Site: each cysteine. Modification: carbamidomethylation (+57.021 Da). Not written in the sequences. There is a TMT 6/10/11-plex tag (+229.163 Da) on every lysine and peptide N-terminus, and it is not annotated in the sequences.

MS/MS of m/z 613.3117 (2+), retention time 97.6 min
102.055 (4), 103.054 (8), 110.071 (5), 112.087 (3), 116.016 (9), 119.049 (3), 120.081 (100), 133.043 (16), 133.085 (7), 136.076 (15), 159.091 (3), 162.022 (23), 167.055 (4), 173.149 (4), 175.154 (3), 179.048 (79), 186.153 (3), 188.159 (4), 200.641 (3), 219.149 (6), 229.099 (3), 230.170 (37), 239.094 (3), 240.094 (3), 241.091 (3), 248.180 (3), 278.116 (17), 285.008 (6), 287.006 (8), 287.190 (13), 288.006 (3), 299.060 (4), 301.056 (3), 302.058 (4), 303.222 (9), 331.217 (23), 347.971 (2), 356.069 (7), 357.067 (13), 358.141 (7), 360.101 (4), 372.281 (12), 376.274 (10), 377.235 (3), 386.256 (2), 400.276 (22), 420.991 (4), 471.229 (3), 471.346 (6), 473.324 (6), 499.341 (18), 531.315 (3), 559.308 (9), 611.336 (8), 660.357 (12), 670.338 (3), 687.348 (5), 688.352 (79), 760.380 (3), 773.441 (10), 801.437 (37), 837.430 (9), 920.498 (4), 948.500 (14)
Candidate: TPMEIFVC - 98%
PTMs: only the fixed ones | Theoretical neutral mass: 1224.6086 Da | Error: +0.2 ppm | Intensity explained: 64% | Observed mass: 1224.609 Da
Ions assigned: {"120.081": "immonium F", "179.048": "y1", "688.352": "b4", "230.170": "intact tag", "801.437": "b5", "331.217": "b1", "400.276": "a2", "278.116": "y2", "133.043": "immonium C(cam)", "948.500": "b6", "660.357": "a4", "773.441": "a5", "303.222": "a1", "559.308": "b3", "358.141": "internal PME", "102.055": "immonium E", "471.229": "internal PMEI", "531.315": "a3", "670.338": "b4-H2O", "229.099": "internal PM"}

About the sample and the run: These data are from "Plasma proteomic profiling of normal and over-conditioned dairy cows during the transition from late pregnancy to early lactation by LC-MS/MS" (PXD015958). The specimen is from Bos taurus. Experimental condition: strain: Holstein; material: blood plasma. Digested with trypsin. Spectrometer: Q Exactive Plus.